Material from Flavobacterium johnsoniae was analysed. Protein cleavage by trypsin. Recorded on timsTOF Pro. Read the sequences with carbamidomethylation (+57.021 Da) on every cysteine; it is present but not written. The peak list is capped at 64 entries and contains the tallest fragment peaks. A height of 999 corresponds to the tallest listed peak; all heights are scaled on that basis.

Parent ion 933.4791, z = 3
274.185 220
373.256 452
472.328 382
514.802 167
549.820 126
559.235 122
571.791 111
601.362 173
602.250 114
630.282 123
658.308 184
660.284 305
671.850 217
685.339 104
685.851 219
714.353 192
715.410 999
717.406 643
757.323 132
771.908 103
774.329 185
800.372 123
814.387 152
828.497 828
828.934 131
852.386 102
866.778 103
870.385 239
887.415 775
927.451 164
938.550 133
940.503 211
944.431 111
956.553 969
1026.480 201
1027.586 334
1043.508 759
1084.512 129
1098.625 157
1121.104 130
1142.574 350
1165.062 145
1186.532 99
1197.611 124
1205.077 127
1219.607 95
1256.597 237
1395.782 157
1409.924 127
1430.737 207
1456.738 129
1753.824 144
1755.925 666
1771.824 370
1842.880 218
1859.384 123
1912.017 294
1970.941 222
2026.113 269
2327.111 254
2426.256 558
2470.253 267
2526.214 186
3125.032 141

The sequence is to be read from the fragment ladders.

From precursor m/z 933.4791 and charge 3+, the neutral mass comes to 2797.415 Da.

y series, reading in from the C-terminus, initial value water plus a proton (19.018):
y2 274.185: +255.167 = a gap, perhaps R + V
y3 373.256: +99.071 = V
y4 472.328: +99.072 = V
y5 601.362: +129.034 = E
y6 715.410: +114.048 = N
y7 828.497: +113.087 = L/I
y8 956.553: +128.056 = Q
y9 1027.586: +71.033 = A
y10 1098.625: +71.039 = A
y 1755.925: +657.300 = an unread stretch
y 1912.017: +156.092 = a gap, perhaps R, or G + V
y 2470.253: +558.236 = an unread stretch
Going from the last y ion to the whole peptide (MH+): 328.17 = an unread stretch

Beginning at a proton (1.007), read the b ions from the N-terminus:
b 559.235: +558.228 = an unread stretch
b 660.284: +101.049 = T
b 774.329: +114.045 = N
b 887.415: +113.086 = L/I
b 944.431: +57.016 = G
b 1043.508: +99.077 = V
b 1142.574: +99.066 = V
b 1256.597: +114.023 = N
b 1771.824: +515.227 = an unread stretch
b 1842.880: +71.056 = A
b 1970.941: +128.061 = Q
b 2327.111: +356.170 = an unread stretch

Between the cleavages of b 559.235 and y 2470.253, by the precursor mass: 230.06 = perhaps D + D
Between the cleavages of b 1256.597 and y 1098.625, by the precursor mass: 444.21 = an unread stretch

So far the sequence reads <gap 328.17><gap 230.06>TNLGVVN<gap 444.21>AAQLNEVV<gap 255.167>, with masses in place of the unread parts. L = Leu or Ile.

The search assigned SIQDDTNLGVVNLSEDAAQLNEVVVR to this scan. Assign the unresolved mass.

- SIQ: calculated 328.175, observed 328.17
- DD: calculated 230.054, observed 230.06
- LSED: calculated 444.186, observed 444.21
- VR: calculated 255.170, observed 255.167
Calculated mass 2797.409 Da; observed 2797.415 Da.

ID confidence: 0.99
Ions assigned: y6 at 715.410, y8 at 956.553, y7 at 828.497, b8 at 887.415, b10 at 1043.508, y16 at 1755.925, y3 at 373.256, y4 at 472.328, b17 at 1771.824, b11 at 1142.574, y9 at 1027.586, b6 at 660.284, y18 at 1912.017, y23 at 2470.253, b22 at 2327.111, b8-NH3 at 870.385, b12 at 1256.597, b19 at 1970.941, y2 at 274.185, b18 at 1842.880, y12++ at 671.850, b10-NH3 at 1026.480, b7 at 774.329, y5 at 601.362, y10 at 1098.625, b17-H2O at 1753.824, y8-H2O at 938.550, y15++ at 828.934, b14 at 1456.738, y10++ at 549.820, b5 at 559.235, b9 at 944.431, y24+++ at 866.778, y14++ at 771.908